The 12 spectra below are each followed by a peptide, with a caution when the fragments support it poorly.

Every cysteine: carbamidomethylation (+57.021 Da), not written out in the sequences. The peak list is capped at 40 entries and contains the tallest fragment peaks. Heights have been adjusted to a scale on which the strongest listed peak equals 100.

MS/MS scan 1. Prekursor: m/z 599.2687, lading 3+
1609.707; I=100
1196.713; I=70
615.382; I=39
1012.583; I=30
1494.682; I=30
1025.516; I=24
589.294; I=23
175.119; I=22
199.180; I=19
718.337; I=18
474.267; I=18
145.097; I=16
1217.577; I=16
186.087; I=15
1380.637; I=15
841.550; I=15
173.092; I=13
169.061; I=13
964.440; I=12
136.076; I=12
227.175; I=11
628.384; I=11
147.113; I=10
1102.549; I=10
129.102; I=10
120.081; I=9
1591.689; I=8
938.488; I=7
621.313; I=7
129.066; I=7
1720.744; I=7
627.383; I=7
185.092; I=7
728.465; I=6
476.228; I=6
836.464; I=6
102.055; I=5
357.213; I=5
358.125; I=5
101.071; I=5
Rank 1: GQDNYDRDLEDAIDR with an M+1 precursor, 0.99
Mods: none
Calculated monoisotopic mass: 1793.7816 Da
Intensity explained: 47%
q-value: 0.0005
Neutral mass: 1794.784 Da (M+1 peak)
Residues whose order the peaks leave open: G1-Q2, R7-L9, A12-D14
Peak assignments:
  101.071 immonium Q
  102.055 immonium E
  136.076 immonium Y
  169.061 b2-NH3
  175.119 y1
  186.087 b2
  474.267 y4
  589.294 y5
  718.337 y6
  1102.549 y9
  1217.577 y10
  1380.637 y11
  1494.682 y12
  1591.689 y13-H2O
  1609.707 y13
  1720.744 y14-NH3

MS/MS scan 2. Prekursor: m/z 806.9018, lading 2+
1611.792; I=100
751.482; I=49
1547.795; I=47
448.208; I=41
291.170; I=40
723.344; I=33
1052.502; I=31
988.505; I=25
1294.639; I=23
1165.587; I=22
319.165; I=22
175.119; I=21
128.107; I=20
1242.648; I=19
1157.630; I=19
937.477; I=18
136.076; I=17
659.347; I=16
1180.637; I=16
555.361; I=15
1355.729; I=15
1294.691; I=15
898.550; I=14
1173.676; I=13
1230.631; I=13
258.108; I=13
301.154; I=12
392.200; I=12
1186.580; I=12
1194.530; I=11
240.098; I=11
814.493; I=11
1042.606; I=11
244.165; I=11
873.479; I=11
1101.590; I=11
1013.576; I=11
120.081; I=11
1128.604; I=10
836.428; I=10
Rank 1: [Acetyl]-LYELDTISSNIM[Oxidation]R, 0.80
Neutral mass: 1611.789 Da
Peak assignments:
  128.107 a1
  136.076 immonium Y
  175.119 y1
  291.170 a2
  301.154 b2-H2O
  319.165 b2
  448.208 b3
  659.347 y6-CH4SO
  723.344 y6
  836.428 y7
  873.479 y8-CH4SO
  937.477 y8
  988.505 y9-CH4SO
  1052.502 y9
  1101.590 y10-CH4SO
  1165.587 y10
  1230.631 y11-CH4SO
  1294.639 y11

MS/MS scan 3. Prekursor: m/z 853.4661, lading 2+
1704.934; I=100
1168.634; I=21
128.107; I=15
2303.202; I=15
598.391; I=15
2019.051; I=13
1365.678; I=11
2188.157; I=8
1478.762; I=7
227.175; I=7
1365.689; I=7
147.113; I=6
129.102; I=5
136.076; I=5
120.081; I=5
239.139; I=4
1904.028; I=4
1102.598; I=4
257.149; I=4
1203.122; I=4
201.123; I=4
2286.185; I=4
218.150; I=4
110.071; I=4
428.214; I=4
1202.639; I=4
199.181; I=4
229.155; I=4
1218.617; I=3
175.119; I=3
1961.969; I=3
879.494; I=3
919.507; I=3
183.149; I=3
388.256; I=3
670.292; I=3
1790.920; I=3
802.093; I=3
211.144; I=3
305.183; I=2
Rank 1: LLIFDSHSFLGGLSAK with an M+1 precursor, 0.90
Mods: none
Calculated monoisotopic mass: 1703.9247 Da
Intensity explained: 51%
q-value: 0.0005
Neutral mass: 1704.918 Da (M+1 peak)
Residues whose order the peaks leave open: D5-H7, S8-L13
Peak assignments:
  110.071 immonium H
  120.081 immonium F
  129.102 y1-H2O
  147.113 y1
  199.181 a2
  201.123 y2-NH3
  218.150 y2
  227.175 b2
  305.183 y3
  879.494 y9
  1218.617 y12
  1365.678 y13
  1478.762 y14
  1704.934 parent

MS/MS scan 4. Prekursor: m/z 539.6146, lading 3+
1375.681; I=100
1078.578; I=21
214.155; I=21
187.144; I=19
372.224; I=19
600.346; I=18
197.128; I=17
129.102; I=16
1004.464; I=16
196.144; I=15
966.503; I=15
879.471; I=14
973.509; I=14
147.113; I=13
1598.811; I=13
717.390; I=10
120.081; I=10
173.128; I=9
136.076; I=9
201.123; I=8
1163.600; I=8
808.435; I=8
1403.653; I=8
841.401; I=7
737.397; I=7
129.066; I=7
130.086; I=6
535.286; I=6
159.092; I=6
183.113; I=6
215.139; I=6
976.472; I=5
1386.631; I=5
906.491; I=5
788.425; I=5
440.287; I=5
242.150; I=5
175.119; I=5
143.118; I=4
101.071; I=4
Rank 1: TEDPALSIAGAVQSQK with an M+2 precursor, 0.60 / TLIDHSIVESFGGGGK, 0.10
The evidence is split between these peptides.
Neutral mass: 1615.822 Da (M+2 peak)
Peak assignments, assuming the first:
  101.071 immonium Q
  129.102 y1-H2O
  130.086 y1-NH3
  147.113 y1
  717.390 y7
  788.425 y8

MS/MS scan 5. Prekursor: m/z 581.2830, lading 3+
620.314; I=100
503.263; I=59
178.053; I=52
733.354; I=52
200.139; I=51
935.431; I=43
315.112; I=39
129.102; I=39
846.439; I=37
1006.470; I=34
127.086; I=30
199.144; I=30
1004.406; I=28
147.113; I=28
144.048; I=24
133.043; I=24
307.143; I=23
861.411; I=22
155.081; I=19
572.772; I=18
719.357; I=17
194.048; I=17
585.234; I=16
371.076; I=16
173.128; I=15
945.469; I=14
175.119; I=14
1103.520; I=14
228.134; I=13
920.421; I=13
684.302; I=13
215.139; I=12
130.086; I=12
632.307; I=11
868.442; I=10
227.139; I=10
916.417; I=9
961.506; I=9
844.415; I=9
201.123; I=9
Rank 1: PM[Oxidation]DPQVITGSHDSTIK, 0.75
Neutral mass: 1740.827 Da
Peak assignments:
  129.102 y1-H2O
  130.086 y1-NH3
  147.113 y1
  585.234 b5
  684.302 b6
  844.415 y8
  945.469 y9

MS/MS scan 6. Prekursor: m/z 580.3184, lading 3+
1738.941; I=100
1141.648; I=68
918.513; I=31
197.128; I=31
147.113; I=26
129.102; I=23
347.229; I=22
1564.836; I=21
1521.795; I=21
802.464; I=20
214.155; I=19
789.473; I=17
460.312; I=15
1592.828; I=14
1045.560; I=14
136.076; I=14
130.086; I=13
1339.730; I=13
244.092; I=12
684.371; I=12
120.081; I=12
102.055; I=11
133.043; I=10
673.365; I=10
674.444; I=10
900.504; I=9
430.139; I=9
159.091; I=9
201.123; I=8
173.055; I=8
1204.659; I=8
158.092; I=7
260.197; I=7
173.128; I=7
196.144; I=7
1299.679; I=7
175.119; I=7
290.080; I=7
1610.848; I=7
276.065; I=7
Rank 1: [Acetyl]-RQIPDRPLWYPGAK, 0.35
Neutral mass: 1737.933 Da
Peak assignments:
  129.102 y1-H2O
  130.086 y1-NH3
  136.076 immonium Y
  147.113 y1
  159.091 immonium W
  201.123 y2-NH3
  684.371 b10++
  1204.659 b9
  1299.679 y11
  1521.795 b12
  1564.836 a13
  1592.828 b13
  1738.941 parent

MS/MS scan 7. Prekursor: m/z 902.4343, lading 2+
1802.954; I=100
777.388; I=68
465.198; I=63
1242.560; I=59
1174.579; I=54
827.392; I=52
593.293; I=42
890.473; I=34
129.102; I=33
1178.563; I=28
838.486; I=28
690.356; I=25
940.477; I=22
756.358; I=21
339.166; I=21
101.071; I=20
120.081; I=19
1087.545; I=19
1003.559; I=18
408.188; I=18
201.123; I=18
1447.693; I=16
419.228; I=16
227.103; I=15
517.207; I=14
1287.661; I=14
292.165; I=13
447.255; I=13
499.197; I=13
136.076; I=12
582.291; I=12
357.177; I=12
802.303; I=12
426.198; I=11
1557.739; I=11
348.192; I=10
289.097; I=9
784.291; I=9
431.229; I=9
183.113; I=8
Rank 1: Q[Deamidated]VQCISFIAYKPEGY, 0.99
Mods: deamidation on Q1
Calculated monoisotopic mass: 1802.8549 Da
Intensity explained: 51%
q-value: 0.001
Neutral mass: 1802.854 Da
Residues whose order the peaks leave open: Q1-Q3, P12-Y15
Peak assignments:
  101.071 immonium Q
  120.081 immonium F
  136.076 immonium Y
  201.123 a2
  227.103 internal-PE
  289.097 internal-QC
  292.165 internal-YK
  339.166 b3-H2O
  348.192 internal-ISF
  357.177 b3
  419.228 internal-SFIA
  465.198 y4
  499.197 b4-H2O
  517.207 b4
  593.293 y5
  756.358 y6
  827.392 y7
  940.477 y8
  1087.545 y9
  1174.579 y10
  1287.661 y11
  1447.693 y12
  1557.739 y13-H2O

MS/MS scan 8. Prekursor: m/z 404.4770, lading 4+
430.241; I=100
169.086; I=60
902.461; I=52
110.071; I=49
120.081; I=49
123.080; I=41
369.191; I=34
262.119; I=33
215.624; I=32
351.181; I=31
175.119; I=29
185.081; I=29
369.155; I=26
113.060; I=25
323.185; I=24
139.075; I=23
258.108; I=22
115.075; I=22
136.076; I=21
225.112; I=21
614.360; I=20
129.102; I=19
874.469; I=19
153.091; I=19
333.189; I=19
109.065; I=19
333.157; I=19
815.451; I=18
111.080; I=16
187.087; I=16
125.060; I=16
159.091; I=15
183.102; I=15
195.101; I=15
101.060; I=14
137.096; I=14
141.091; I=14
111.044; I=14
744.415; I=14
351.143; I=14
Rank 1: AWTGHLVHVAIPASR, 0.85
Mods: none
Calculated monoisotopic mass: 1613.8790 Da
Intensity explained: 32%
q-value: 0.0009
Neutral mass: 1613.879 Da
Cleavage: one end was not made by the enzyme
Residues whose order the peaks leave open: A1-H8, A10-I11, A13-S14
Peak assignments:
  110.071 immonium H
  159.091 immonium W
  175.119 y1
  215.624 y4++
  333.189 y3
  430.241 y4
  614.360 y6
  874.469 a8
  902.461 b8

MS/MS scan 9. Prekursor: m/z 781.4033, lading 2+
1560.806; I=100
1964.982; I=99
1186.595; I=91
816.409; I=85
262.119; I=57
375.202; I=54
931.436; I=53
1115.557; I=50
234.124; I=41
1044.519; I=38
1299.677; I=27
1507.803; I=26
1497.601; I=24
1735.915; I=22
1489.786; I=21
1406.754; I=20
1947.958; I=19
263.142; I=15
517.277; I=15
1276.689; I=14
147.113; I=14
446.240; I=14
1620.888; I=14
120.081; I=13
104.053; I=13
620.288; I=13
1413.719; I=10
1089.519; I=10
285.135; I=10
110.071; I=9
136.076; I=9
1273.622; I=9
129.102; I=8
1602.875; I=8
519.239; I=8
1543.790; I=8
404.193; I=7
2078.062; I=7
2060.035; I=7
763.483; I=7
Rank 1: NFIAALDPVTGDAEK with an M+1 precursor, 0.99
Mods: none
Calculated monoisotopic mass: 1559.7831 Da
Intensity explained: 54%
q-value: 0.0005
Neutral mass: 1560.792 Da (M+1 peak)
Residues whose order the peaks leave open: N1-F2, P8-V9, G11-E14
Peak assignments:
  120.081 immonium F
  129.102 y1-H2O
  147.113 y1
  234.124 a2
  262.119 b2
  375.202 b3
  446.240 b4
  517.277 b5
  519.239 y5
  620.288 y6
  816.409 y8
  931.436 y9
  1044.519 y10
  1115.557 y11
  1186.595 y12
  1299.677 y13

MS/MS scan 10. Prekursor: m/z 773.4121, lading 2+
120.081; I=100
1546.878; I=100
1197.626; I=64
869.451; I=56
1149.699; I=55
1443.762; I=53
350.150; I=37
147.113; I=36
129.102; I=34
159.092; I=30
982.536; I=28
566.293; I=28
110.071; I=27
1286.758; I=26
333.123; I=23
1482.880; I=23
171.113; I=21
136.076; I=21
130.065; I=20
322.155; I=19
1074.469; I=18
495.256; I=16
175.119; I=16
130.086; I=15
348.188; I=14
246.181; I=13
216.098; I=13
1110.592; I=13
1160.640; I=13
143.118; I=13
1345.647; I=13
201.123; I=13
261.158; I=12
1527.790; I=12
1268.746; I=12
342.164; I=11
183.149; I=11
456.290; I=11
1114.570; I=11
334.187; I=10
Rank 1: TPWCQTAIDILVK with an M+1 precursor, 0.65
Neutral mass: 1544.810 Da (M+1 peak)
Peak assignments:
  129.102 y1-H2O
  130.086 y1-NH3
  147.113 y1
  159.092 immonium W
  171.113 a2
  246.181 y2
  1160.640 y10
  1443.762 y12

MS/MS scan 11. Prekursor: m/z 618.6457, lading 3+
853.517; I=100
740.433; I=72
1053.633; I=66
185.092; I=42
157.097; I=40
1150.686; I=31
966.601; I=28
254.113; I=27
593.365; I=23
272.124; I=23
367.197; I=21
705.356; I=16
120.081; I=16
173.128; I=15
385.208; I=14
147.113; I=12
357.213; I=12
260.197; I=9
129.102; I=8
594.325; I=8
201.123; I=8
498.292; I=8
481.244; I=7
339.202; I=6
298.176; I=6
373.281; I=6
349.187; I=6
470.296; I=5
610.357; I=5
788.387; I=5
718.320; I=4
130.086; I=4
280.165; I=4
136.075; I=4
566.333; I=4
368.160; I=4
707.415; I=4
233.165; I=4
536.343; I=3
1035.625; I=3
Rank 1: WAM[Dioxidation]LGAAGFVIPEAFNK, 0.15 / W[Dioxidation]AMLGAAGFVIPEAFNK, 0.10
The doubt is over which residue is modified.
Neutral mass: 1852.915 Da
Peak assignments, assuming the first:
  120.081 immonium F
  129.102 y1-H2O
  130.086 y1-NH3
  147.113 y1
  705.356 y6

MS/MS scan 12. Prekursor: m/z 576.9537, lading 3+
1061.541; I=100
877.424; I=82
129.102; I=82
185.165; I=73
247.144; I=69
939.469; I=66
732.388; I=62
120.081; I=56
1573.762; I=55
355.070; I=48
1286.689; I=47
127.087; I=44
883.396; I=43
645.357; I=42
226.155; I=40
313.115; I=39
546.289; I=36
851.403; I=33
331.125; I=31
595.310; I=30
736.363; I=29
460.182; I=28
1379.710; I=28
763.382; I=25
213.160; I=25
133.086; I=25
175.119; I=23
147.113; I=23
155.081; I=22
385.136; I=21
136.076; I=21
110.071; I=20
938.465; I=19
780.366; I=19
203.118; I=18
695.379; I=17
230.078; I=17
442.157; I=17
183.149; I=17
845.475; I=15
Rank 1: GPGDDPKPIAFSFHDK with an M+1 precursor, 0.90
Mods: none
Calculated monoisotopic mass: 1726.8315 Da
Intensity explained: 36%
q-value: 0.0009
Neutral mass: 1727.839 Da (M+1 peak)
Residues whose order the peaks leave open: G1-P2, G3-D5, P6-K7, P8-I9, F11-D15
Peak assignments:
  110.071 immonium H
  120.081 immonium F
  127.087 a2
  129.102 y1-H2O
  147.113 y1
  155.081 b2
  385.136 internal-PGDD
  442.157 b5
  780.366 y6
  851.403 y7
  1061.541 y9
  1286.689 y11
  1573.762 y14

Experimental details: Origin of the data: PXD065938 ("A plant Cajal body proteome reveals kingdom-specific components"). The sample derives from Nicotiana benthamiana. Digestion: trypsin. Processing: isotope clusters collapsed and converted to charge 1; other peaks left as measured.